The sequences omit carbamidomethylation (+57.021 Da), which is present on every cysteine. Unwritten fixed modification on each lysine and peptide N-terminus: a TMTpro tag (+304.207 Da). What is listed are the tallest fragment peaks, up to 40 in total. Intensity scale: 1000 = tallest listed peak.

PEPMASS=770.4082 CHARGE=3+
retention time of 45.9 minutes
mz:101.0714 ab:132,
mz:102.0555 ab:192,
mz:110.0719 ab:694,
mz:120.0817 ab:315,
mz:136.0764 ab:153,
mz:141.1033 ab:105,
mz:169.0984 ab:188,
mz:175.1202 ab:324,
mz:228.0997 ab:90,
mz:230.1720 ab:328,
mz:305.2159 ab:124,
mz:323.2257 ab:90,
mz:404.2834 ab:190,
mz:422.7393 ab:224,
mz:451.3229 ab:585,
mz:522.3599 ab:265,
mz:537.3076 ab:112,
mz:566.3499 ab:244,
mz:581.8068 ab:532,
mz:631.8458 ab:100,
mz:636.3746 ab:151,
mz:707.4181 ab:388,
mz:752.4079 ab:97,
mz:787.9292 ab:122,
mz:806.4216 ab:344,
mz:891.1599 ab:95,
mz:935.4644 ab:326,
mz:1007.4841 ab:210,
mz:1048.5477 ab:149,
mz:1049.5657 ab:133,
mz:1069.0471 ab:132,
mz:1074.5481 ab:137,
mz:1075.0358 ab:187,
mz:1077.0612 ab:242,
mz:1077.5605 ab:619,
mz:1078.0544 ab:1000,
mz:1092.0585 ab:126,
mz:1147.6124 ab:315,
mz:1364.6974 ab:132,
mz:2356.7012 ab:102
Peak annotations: 175.1202: y1; 806.4216: y7; 935.4644: y8; 1048.5477: y9; 1147.6124: y10; 404.2834: b1; 581.8068: b7²⁺; 752.4079: b10²⁺; 787.9292: b11²⁺; 101.0714: imm. Q; 102.0555: imm. E; 305.2159: intact tag
Peptide call: VQREETDVLEASLCSLR [fairly high]
Modified residues: only the fixed ones; Elemental formula: C90[13C]7H166N26[15N]2O34S; Error: +0.4 ppm; Cleavages seen: 7 of 16; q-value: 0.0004; Taxon: Mus musculus; Neutral mass: 2308.203 Da

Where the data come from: Origin (species): Mus musculus. Chronic restraint stress was used to model depression in mice, and proteins of the medial prefrontal cortex were compared between stressed and control mice by TMT-labelled quantitative proteomics. Differential proteins were analysed for functional enrichment, pointing to synaptic function, autophagy and Wnt2b/beta-catenin signalling. The sample: material: medial prefrontal cortex. Digested with trypsin. The peptides were measured on Orbitrap Fusion Lumos.